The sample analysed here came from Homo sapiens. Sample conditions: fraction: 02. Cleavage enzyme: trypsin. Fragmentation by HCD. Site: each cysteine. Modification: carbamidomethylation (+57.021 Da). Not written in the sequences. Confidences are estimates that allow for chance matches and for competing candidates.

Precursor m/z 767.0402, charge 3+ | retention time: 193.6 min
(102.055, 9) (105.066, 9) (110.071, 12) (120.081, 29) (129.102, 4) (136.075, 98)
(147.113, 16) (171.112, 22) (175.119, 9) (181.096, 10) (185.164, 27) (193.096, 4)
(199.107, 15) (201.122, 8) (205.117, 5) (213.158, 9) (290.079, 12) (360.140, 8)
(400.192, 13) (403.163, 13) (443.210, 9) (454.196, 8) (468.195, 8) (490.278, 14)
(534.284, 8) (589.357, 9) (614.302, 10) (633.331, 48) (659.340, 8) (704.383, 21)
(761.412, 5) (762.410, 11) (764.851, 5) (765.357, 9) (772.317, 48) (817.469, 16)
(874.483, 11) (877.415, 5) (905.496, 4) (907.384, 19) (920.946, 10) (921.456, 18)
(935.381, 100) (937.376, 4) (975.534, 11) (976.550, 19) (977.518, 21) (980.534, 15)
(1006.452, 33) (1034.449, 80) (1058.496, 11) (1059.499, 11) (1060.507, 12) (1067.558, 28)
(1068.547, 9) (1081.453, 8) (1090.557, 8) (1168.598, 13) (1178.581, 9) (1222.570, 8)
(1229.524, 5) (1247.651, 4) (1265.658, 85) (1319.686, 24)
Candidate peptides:
1) RQN[+0.9840]GEEGYVPTSYIDVTLEK: probable, 90%
2) RQ[+0.9840]NGEEGYVPTSYIDVTLEK: unlikely, 10%
Localization is not certain.
Chemical formula: C100H155N25O37; Mass error: -1.2 ppm; Share of listed intensity explained: 64%; Bond coverage: 12 of 19; From protein: Formin-binding protein 1-like (FNBP1L, Q5T0N5); Position in protein: 581-600; Precursor neutral mass: 2298.099 Da; Order taken from the database: R1-N3, G4-G7, T17-E19
Interpreted peaks under the best match: 935.38 -> b_8 | 136.08 -> imm(Y) | 1265.66 -> y_11 | 1034.45 -> b_9 | 772.32 -> b_7 | 633.33 -> y_11++ | 1006.45 -> a_9 | 1067.56 -> y_9 | 171.11 -> int(PT-CO) | 704.38 -> y_6 | 907.38 -> a_8 | 817.47 -> y_7 | 147.11 -> y_1 | 199.11 -> int(PT) | 980.53 -> y_8 | 490.28 -> y_4 | 1168.60 -> y_10 | 400.19 -> b_3 | 181.10 -> int(PT-H2O) | 102.06 -> imm(E) | 589.36 -> y_5 | 201.12 -> int(VT) | 468.20 -> b_8++ | 534.28 -> y_9++ | 1247.65 -> y_11-H2O | 129.10 -> y_1-H2O